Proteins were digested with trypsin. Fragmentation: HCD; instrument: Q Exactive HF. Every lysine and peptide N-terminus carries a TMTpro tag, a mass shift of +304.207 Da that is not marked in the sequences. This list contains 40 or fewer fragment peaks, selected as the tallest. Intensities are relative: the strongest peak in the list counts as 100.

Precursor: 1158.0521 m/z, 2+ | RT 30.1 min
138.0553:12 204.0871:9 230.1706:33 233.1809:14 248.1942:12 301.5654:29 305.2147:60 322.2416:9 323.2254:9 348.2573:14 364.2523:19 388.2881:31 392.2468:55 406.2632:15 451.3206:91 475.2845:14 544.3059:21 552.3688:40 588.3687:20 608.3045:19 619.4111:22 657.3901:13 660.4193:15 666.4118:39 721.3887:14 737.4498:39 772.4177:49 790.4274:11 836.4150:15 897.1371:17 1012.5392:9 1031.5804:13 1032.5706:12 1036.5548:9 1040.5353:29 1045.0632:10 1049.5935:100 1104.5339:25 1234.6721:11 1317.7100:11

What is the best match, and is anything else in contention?
SM(+15.99)S(+79.97)LDM(+15.99)GQPSQANTK, probability 0.95

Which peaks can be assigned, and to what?
* 451.3206 = y1
* 552.3688 = y2
* 666.4118 = y3
* 737.4498 = y4
* 1049.5935 = y7
* 1234.6721 = y9
* 392.2468 = b1
* 1031.5804 = y7-H2O
* 1032.5706 = y7-NH3
* 1317.7100 = y10-CH4SO
* 475.2845 = b2-CH4SO
* 608.3045 = b3-H3PO4
* 721.3887 = b4-H3PO4
* 836.4150 = b5-H3PO4
* 364.2523 = a1
* 305.2147 = whole tag

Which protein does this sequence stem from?
Neurofibromin (Nf1, Q04690), residues 2523 to 2537.